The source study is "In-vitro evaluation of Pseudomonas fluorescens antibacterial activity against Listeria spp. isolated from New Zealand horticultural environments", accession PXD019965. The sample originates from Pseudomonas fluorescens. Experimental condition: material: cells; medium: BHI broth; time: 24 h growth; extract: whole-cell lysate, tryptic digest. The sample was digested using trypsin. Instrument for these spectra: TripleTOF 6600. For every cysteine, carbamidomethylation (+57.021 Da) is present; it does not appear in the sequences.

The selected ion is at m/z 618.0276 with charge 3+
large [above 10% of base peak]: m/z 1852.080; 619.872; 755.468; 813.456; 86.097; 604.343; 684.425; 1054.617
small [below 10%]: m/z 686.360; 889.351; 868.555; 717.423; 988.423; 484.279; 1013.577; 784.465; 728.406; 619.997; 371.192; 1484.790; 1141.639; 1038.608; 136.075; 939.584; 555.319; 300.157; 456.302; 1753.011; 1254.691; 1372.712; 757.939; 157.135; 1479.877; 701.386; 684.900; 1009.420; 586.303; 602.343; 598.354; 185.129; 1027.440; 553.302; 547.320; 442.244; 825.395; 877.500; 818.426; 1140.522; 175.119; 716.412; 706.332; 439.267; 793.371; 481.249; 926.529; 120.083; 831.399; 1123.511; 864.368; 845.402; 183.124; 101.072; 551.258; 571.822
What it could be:
- VGQSLLLQSLPNLKADR	good
Modifications: none
Monoisotopic mass: 1851.0578 Da
Error: +1.7 ppm
Stretches of unproven order: G2-Q3, S4-L6, N12-D16
Ion assignments:
86.097 imm. L/I
101.072 imm. Q
175.119 y1+
598.354 b6+
716.412 y6+
784.465 y14++
813.456 y7+
926.529 b9+
1013.577 y9+
1141.639 y10+
1753.011 y16+
1852.080 p+